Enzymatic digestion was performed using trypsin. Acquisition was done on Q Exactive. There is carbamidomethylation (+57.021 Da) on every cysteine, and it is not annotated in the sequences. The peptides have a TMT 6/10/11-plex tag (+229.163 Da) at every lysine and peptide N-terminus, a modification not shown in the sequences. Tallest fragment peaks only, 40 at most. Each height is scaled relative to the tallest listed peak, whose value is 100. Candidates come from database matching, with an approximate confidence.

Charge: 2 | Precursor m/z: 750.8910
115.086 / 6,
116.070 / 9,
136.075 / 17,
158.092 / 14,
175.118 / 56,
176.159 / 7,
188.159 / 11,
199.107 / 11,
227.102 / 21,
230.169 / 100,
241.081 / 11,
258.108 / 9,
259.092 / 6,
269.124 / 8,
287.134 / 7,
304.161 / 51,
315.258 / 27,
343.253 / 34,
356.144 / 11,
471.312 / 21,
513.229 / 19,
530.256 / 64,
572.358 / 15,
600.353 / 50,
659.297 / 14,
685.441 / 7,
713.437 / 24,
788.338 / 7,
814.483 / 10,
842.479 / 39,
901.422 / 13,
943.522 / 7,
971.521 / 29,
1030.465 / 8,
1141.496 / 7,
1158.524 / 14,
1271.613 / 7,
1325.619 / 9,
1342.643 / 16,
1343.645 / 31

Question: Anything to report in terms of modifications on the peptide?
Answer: Modifications to report: none.

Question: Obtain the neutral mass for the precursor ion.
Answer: 1499.767 Da, obtained as 2 × (m/z − 1.00728).

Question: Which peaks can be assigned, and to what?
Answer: 175.118 [y1], 304.161 [y2], 530.256 [y4], 659.297 [y5], 788.338 [y6], 901.422 [y7], 1030.465 [y8], 1158.524 [y9], 343.253 [b1], 471.312 [b2], 600.353 [b3], 713.437 [b4], 842.479 [b5], 971.521 [b6], 158.092 [y1-NH3], 287.134 [y2-NH3], 513.229 [y4-NH3], 1141.496 [y9-NH3], 315.258 [a1], 572.358 [a3], 685.441 [a4], 814.483 [a5], 943.522 [a6], 199.107 [int EP-CO], 227.102 [int EP], 241.081 [int EE-H2O], 258.108 [int QE], 259.092 [int EE], 356.144 [int EEP], 230.169 [cleaved tag]

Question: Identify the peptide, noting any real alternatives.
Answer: IQELEEPEER
Posterior probability: 99%
Could also be: none

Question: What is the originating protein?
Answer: Cocaine esterase (CES2, O00748), residues 546 to 555.

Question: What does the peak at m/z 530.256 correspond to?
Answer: The identity of the m/z 530.256 peak is y4: the last 4 residues (PEER), charge 1+.

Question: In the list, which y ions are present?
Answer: y1, y2, y4, y5, y6, y7, y8 and y9.